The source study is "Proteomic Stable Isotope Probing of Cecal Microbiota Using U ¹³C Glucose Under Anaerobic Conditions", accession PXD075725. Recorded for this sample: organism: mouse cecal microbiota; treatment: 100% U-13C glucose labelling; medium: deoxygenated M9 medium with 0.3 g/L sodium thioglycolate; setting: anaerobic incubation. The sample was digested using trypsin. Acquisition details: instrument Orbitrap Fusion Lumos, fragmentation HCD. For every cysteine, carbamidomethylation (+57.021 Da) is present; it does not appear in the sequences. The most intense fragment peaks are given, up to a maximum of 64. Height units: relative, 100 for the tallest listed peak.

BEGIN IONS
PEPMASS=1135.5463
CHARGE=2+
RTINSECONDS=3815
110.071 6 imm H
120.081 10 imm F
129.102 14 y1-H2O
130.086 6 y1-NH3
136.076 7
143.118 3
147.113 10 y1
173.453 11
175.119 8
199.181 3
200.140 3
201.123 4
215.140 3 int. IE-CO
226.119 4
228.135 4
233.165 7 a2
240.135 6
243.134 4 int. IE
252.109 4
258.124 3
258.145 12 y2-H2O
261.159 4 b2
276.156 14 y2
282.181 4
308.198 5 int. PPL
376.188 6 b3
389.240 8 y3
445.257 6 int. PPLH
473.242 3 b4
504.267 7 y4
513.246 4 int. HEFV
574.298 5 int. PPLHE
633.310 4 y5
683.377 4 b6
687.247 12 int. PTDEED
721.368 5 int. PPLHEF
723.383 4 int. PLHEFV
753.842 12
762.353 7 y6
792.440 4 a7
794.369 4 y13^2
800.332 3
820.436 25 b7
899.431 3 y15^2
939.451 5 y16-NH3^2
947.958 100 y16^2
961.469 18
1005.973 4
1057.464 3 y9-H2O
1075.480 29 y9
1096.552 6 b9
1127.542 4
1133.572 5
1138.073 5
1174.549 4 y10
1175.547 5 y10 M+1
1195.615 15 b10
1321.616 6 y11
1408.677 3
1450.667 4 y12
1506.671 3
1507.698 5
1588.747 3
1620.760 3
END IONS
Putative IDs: {"FLDPPLHEFVPTDEEDIEK": "99%"}
Modifications: none | Calculated monoisotopic mass: 2269.0790 Da | Mass error: -0.4 ppm | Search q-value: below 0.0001 | Observed mass: 2269.078 Da | Stretches of unproven order: F1-L2, P5-L6, P11-D13